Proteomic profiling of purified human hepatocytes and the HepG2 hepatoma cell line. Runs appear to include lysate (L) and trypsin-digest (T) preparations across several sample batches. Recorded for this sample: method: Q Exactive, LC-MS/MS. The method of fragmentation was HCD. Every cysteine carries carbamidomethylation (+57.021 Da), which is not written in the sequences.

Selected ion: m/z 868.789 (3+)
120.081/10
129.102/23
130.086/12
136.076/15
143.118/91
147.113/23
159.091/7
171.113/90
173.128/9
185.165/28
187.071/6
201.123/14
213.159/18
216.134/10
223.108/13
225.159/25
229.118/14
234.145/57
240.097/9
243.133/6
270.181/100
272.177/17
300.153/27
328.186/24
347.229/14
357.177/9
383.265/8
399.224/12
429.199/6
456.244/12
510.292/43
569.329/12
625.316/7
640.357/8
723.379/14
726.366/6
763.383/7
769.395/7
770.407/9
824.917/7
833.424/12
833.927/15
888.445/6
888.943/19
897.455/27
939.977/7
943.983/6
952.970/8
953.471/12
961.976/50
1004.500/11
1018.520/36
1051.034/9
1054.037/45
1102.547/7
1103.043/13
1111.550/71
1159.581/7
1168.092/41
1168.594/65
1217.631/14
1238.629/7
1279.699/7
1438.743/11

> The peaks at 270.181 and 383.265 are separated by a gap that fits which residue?
Between the peaks lies a gap of 113.084, matching leucine or isoleucine (L/I), for which the residue mass is 113.084.

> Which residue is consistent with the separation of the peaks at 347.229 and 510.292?
The match is tyrosine (Y): gap 163.063, residue mass 163.063.

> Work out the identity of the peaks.
147.113: y1 +K
234.145: y2 +S
347.229: y3 +I
510.292: y4 +Y
625.316: y5 +D
726.366: y6 +T
1279.699: y11
640.357: y11^2
769.395: y13^2 +EE
833.424: y14^2 +Q
897.455: y15^2 +Q
961.976: y16^2 +E
1018.520: y17^2 +L
1054.037: y18^2 +A
1111.550: y19^2 +D
1168.092: y20^2 +L
1217.631: y21^2 +V
171.113: b2 +GI
270.181: b3 +V
383.265: b4 +L
569.329: b6 +DA
129.102: y1-18
130.086: y1-17
216.134: y2-18
824.917: y14-17^2
888.445: y15-18^2
888.943: y15-17^2
952.970: y16-18^2
953.471: y16-17^2
1102.547: y19-18^2
1103.043: y19-17^2
1159.581: y20-17^2
143.118: a2
173.128: IS-28 internal
185.165: IV-28 internal
187.071: DA internal
201.123: IS internal
213.159: IV internal
229.118: LD internal
243.133: LE internal
300.153: LDA internal
328.186: VLD internal
399.224: VLDA internal
429.199: DALE internal
136.076: imm. Y
833.927: y14^2 13C
1168.594: y20^2 13C

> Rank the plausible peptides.
GIVLDALEQQEEGINRLTDYISK [99%]

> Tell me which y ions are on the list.
y1, y2, y3, y4, y5, y6, y11, y13, y14, y15, y16, y17, y18, y19, y20 and y21.

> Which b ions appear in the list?
b2, b3, b4 and b6.